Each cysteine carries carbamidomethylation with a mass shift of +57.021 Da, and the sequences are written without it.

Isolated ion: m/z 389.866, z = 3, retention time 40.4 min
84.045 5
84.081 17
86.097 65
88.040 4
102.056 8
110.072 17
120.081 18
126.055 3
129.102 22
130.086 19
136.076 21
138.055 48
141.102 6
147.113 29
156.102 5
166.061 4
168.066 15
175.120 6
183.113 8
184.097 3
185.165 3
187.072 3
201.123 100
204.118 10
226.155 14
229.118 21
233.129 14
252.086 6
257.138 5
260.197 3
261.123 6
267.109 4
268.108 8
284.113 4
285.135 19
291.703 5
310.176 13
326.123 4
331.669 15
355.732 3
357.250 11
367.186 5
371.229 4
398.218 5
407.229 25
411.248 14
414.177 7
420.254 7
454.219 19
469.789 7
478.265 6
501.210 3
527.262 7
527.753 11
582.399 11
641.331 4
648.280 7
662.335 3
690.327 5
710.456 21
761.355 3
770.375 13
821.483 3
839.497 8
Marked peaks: 147.11 y1 +K | 310.18 y2 +Y | 407.23 y3 +P | 204.12 y3 2+ | 478.27 y4 +A | 641.33 y5 +Y | 770.38 y6 +E | 454.22 y7 2+ +H | 527.75 y8 2+ +F | 398.22 b3 +LFH | 527.26 b4 +E | 690.33 b5 +Y | 761.36 b6 +A | 129.10 y1-H2O | 130.09 y1-NH3 | 414.18 FHE internal | 501.21 HEYA internal | 84.05 E-H2O immonium | 84.08 K-NH3 immonium | 86.10 L/I immonium | 102.06 E immonium | 110.07 H immonium | 120.08 F immonium | 136.08 Y immonium
Match: LFHEYAPYK
Confidence: secure
Modifications: none
Formula: C58H78N12O14
Calculated monoisotopic mass: 1166.5760 Da
Explained intensity: 44%
Protein: Large ribosomal subunit assembly factor BipA (typA, A0ABX6EGF6)
Location: 467-475
Residues whose order the peaks leave open: none
Likely also present: DLVEGAPKPIK/3 at m/z 389.56, with 229.12 b2 | 260.20 y2 | 357.25 y3 | 582.40 y5 | 710.46 y7 | 839.50 y8

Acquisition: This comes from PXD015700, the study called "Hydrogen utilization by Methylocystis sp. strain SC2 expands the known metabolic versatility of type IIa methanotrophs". Organism(s): Methylocystis hydrogenophila. Sample details: strain: SC2; material: cells. Protease for the digest: trypsin. MS/MS acquired on Q Exactive.